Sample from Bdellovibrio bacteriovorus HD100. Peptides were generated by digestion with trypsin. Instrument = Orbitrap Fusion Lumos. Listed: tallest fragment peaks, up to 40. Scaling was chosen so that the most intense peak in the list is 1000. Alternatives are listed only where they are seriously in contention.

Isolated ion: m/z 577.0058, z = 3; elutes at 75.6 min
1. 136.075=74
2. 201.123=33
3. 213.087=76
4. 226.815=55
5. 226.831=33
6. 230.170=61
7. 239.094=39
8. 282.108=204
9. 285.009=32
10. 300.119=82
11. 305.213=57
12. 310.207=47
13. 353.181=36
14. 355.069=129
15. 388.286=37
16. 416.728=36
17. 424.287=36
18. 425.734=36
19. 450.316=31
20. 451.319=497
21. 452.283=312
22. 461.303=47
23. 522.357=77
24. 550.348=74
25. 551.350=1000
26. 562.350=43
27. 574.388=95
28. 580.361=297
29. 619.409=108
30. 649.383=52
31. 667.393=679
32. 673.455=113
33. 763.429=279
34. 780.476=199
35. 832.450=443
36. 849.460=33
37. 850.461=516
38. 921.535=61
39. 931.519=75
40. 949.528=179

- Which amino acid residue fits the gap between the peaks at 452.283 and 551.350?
  The peaks are 99.067 apart, matching valine (V) with residue mass 99.068.

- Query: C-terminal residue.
  The residue is lysine (K).

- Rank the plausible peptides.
  [TMTpro]-FVPDSVLSEK[TMTpro]
How sure: very strong

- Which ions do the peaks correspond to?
  y1 +K[TMTpro]: 451.319
y2 +E: 580.361
y3 +S: 667.393
y4 +L: 780.476
b1 +[TMTpro]-F: 452.283
b2 +V: 551.350
b4 +PD: 763.429
b5 +S: 850.461
b6 +V: 949.528
y2-H2O: 562.350
y3-H2O: 649.383
b5-H2O: 832.450
b6-H2O: 931.519
a1: 424.287
a6: 921.535
internal LS: 201.123
internal PD: 213.087
internal PDS-H2O: 282.108
internal PDS: 300.119
cleaved tag: 305.213

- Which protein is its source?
  FAD dependent oxidoreductase domain-containing protein (Bd3778, Q6MGY8), residues 59 to 68.

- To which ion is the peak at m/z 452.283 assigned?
  Ion b1 is the peak at m/z 452.283: the first residue (F), charge 1+.